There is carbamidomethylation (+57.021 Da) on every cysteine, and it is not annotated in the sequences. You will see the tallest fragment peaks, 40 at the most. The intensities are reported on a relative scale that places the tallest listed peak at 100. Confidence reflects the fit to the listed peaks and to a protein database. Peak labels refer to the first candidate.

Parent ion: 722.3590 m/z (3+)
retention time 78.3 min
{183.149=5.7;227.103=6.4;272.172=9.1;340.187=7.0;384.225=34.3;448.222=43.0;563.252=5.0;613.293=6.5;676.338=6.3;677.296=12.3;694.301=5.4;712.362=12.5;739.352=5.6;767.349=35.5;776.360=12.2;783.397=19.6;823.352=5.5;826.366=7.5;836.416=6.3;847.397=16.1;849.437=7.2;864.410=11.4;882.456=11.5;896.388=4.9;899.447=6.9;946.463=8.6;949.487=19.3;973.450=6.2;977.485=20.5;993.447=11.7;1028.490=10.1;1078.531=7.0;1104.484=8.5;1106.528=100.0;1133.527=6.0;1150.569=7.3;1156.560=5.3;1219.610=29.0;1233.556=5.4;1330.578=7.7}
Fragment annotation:
y4: 448.222
y5: 563.252
y6: 677.296
y7: 776.360
y8: 847.397
y9: 946.463
b7: 767.349
b8: 864.410
b9: 977.485
b10: 1106.528
b11: 1219.610
y4-CH4SO: 384.225
y6-CH4SO: 613.293
y7-CH4SO: 712.362
y8-CH4SO: 783.397
b17-NH3²⁺: 899.447
a7: 739.352
a9: 949.487
a10: 1078.531
PLE internal: 340.187
Proposed peptide: IAVEHGCPLEIVAVNDPGM(ox)K [55%]; alternatively IAVEHGCPLEIVAVNDP(ox)GMK [30%]
The doubt is over which residue is modified.
Protein match: Glyceraldehyde-3-phosphate dehydrogenase (g.32510, A0A1B6ENF3)

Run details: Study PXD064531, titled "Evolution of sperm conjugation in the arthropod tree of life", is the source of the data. Digested with trypsin. Spectra from Orbitrap Fusion Lumos.